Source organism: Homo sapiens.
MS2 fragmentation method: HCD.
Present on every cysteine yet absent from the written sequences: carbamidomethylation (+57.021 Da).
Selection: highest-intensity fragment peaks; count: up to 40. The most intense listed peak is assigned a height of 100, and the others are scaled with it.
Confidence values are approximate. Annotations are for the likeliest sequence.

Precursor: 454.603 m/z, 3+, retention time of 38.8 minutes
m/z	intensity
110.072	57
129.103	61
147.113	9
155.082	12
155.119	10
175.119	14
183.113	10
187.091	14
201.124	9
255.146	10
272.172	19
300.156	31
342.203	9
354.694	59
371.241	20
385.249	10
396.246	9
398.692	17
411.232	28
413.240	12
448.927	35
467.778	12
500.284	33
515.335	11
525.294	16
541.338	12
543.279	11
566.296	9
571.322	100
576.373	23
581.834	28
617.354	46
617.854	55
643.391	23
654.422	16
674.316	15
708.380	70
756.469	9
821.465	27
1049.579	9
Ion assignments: 175.119 is y1 | 272.172 is y2 | 371.241 is y3 | 500.284 is y4 | 571.322 is y5 | 708.380 is y6 | 354.694 is y6++ | 821.465 is y7 | 411.232 is y7++ | 467.778 is y8++ | 1049.579 is y9 | 525.294 is y9++ | 581.834 is y10++ | 617.354 is y11++ | 541.338 is b5 | 654.422 is b6 | 396.246 is b7++ | 255.146 is y2-NH3 | 183.113 is b2-NH3 | 448.927 is prec-NH3+++ | 300.156 is internal-ALD | 342.203 is internal-LDI | 413.240 is internal-ALDI | 110.072 is immonium H | 617.854 is y11++ M+1
Suggested sequence: KALDILHAEVPR (0.99)
Formula: C61H104N18O17; Calculated mass: 1360.7827 Da; Bond coverage: 11 of 11; Protein match: Phospholipase B1, membrane-associated (PLB1, Q6P1J6); Position in protein: 536-547; Organism: Homo sapiens; Stretches of unproven order: none